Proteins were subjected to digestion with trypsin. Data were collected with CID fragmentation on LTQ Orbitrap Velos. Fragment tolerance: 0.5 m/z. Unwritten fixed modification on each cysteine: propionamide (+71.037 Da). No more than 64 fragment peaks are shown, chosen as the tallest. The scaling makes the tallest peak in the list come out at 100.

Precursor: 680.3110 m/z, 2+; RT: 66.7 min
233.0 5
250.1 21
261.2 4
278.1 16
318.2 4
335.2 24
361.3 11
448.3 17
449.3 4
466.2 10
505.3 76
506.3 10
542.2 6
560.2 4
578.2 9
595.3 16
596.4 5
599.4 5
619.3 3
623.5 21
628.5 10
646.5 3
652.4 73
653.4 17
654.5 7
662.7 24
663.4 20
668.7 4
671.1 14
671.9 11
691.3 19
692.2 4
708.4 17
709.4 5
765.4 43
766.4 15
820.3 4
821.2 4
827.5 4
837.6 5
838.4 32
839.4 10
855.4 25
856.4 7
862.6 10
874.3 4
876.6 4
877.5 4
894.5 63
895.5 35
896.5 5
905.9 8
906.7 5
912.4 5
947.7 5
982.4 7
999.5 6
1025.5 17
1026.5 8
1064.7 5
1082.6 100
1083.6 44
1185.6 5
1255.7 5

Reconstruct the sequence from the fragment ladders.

Precursor m/z = 680.3110, charge = 2+, neutral mass = 1358.607 Da.

The y-ion series, read from the C-terminus, with a start of 19.018 (water plus a proton):
y2 361.3: +342.3 = a gap consistent with R + W
y3 448.3: +87.0 = S
y4 505.3: +57.0 = G
y5 652.4: +147.1 = F
y6 765.4: +113.0 = L/I
y7 894.5: +129.1 = E
y8 1025.5: +131.0 = M
y9 1082.6: +57.1 = G
How far from the last y ion to MH+? 277.0 = a gap consistent with N + Y

Here is the b series, read from the N-terminus and starting from a proton (1.007):
b2 278.1: +277.1 = a gap consistent with N + Y
b3 335.2: +57.1 = G
b4 466.2: +131.0 = M
b5 595.3: +129.1 = E
b6 708.4: +113.1 = L/I
b7 855.4: +147.0 = F
b8 912.4: +57.0 = G
b9 999.5: +87.1 = S
b10 1185.6: +186.1 = W
Gap from the last b ion to MH+ - H2O: 156.0 = R

That gives [277.1 Da]GMELFGSWR; these steps do not settle the rest. L = Leu or Ile.

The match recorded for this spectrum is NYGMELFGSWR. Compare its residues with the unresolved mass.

277.1: NY, 277.106 by calculation
Peptide mass: 1358.608 Da (calculated).

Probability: 0.99
Annotation: [(250.1, "a2"), (261.2, "b2-NH3"), (278.1, "b2"), (318.2, "b3-NH3"), (335.2, "b3"), (361.3, "y2"), (448.3, "y3"), (466.2, "b4"), (505.3, "y4"), (506.3, "y4+i"), (578.2, "b5-NH3"), (595.3, "b5"), (596.4, "b5+i"), (623.5, "y10^2"), (652.4, "y5"), (653.4, "y5+i"), (671.1, "prec-H2O^2"), (691.3, "b6-NH3"), (692.2, "b6-NH3+i"), (708.4, "b6"), (709.4, "b6+i"), (765.4, "y6"), (766.4, "y6+i"), (827.5, "a7"), (838.4, "b7-NH3"), (839.4, "b7-NH3+i"), (855.4, "b7"), (856.4, "b7+i"), (876.6, "y7-H2O"), (894.5, "y7"), (895.5, "y7+i"), (912.4, "b8"), (982.4, "b9-NH3"), (999.5, "b9"), (1025.5, "y8"), (1026.5, "y8+i"), (1082.6, "y9"), (1083.6, "y9+i"), (1185.6, "b10")]